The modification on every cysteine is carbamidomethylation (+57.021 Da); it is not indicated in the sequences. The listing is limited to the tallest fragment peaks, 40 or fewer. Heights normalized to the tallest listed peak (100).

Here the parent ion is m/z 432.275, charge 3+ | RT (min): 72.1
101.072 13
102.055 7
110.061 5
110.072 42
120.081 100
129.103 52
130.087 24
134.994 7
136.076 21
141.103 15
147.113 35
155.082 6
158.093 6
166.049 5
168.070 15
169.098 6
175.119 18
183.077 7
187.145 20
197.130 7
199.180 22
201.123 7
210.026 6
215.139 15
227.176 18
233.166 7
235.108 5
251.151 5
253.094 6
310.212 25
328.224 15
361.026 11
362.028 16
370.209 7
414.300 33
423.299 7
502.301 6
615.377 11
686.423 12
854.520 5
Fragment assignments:
y1	147.113
y4	502.301
y6	686.423
y8	854.520
b2	227.176
b3	328.224
y1-H2O	129.103
y1-NH3	130.087
b3-H2O	310.212
b4-H2O	423.299
a2	199.180
int(LQQ)	370.209
immonium Q	101.072
Putative peptide: IITIPAALQQVK [very high, 99%]
Intensity explained: 37%
Cleavages seen: 6 of 11
Organism: Homo sapiens
Neutral mass: 1293.803 Da

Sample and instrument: The sample originates from Homo sapiens. The digestion used trypsin. Spectra were acquired by HCD fragmentation.